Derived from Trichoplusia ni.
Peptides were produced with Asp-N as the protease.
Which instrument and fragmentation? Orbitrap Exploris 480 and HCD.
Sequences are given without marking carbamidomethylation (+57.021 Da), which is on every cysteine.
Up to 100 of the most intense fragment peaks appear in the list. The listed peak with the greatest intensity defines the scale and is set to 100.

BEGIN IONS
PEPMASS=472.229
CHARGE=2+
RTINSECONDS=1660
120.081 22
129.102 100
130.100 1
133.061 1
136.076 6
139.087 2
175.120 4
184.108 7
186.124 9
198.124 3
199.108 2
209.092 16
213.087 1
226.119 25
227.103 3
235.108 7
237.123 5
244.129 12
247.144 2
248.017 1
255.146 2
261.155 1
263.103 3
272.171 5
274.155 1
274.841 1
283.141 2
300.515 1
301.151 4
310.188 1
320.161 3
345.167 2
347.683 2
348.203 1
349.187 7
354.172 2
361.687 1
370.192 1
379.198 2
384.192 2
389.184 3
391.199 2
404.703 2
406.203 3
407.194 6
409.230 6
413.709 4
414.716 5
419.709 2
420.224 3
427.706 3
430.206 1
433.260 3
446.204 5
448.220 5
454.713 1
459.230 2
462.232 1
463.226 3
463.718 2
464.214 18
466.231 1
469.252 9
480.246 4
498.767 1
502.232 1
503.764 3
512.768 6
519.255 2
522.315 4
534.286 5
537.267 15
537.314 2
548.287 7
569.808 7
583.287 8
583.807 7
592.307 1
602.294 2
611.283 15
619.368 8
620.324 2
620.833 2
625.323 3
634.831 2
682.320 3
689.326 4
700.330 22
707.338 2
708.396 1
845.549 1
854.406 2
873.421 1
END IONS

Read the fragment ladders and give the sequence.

Taking the precursor at m/z 472.229 with its charge of 2+, we get a neutral mass of 942.443 Da.

y series from the C-terminal end, starting value H2O + H+ (19.018):
y2 237.123: +218.105 = a gap, perhaps A + F
y4 480.246: +243.123 = a gap, perhaps D + K, or R + S
y5 537.267: +57.021 = G
y6 700.330: +163.063 = Y
Remaining mass between the last y ion and MH+: 243.12 = a gap, perhaps D + K, or G + W, or R + S

In the b series, reading runs from the N-terminus and begins at a proton (1.007):
b2 244.129: +243.122 = a gap, perhaps D + K, or R + S
b3 407.194: +163.065 = Y
b4 464.214: +57.020 = G
b5 592.307: +128.093 = K
b6 707.338: +115.031 = D
b7 854.406: +147.068 = F
Last b ion to whole peptide (MH+, less water): 71.03 = A

The steps fix [gap 243.122]YGKDFA, where a mass stands for residues that they leave open.

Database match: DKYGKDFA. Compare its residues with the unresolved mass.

Gap 243.122 -> DK (243.122)
Total: 942.445 Da calculated, 942.443 Da from the precursor.

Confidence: 0.99
Fragment annotation: [(120.081, "imm F"), (136.076, "imm Y"), (226.119, "b2-H2O"), (227.103, "b2-NH3"), (237.123, "y2"), (244.129, "b2"), (301.151, "internal GKD"), (345.167, "b6-H2O^2"), (349.187, "internal KYG"), (354.172, "b6^2"), (379.198, "a3"), (389.184, "b3-H2O"), (391.199, "internal KDF"), (406.203, "y7-NH3^2"), (407.194, "b3"), (414.716, "y7^2"), (427.706, "b7^2"), (446.204, "b4-H2O"), (448.220, "internal GKDF"), (462.232, "y4-H2O"), (463.226, "precursor-H2O^2"), (463.718, "precursor-NH3^2"), (464.214, "b4"), (480.246, "y4"), (519.255, "y5-H2O"), (537.267, "y5"), (592.307, "b5"), (682.320, "y6-H2O"), (689.326, "b6-H2O"), (700.330, "y6"), (707.338, "b6"), (854.406, "b7")]